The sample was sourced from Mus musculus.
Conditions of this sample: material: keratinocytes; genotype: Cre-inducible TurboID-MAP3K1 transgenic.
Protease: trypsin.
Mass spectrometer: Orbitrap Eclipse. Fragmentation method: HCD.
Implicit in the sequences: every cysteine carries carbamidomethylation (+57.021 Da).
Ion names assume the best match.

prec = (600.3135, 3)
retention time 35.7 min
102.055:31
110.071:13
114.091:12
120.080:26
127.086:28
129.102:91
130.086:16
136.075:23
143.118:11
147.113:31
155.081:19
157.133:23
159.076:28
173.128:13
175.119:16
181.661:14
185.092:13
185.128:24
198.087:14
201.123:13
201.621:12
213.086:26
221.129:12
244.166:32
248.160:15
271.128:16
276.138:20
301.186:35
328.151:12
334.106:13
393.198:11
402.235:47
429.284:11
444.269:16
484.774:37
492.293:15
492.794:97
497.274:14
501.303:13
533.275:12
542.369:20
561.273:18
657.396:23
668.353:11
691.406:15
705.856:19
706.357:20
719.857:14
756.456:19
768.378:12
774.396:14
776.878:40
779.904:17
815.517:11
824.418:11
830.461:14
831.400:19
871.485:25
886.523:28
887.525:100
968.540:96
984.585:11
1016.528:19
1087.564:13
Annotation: 968.540: y9 | 129.102: y1-H2O | 484.774: y9++ | 301.186: y3 | 244.166: y2 | 102.055: E immonium | 147.113: y1 | 871.485: y8 | 657.396: y6 | 542.369: y5 | 756.456: y7 | 831.400: b7 | 130.086: y1-NH3 | 271.128: b2 | 334.106: internal GEM[Oxidation] | 114.091: a1 | 328.151: b3 | 429.284: y4
Assignment: [Formyl]-IEGEM[Oxidation]KVPDVDIKGPK [fairly high]
Modified residues: formylation on the N-terminus and oxidation on M5
Monoisotopic mass: 1797.9183 Da
Error: +0.2 ppm
Protein: AHNAK nucleoprotein (Ahnak, E9Q616)
Measured neutral mass: 1797.919 Da
Order taken from the database: I1-E2, E4-V7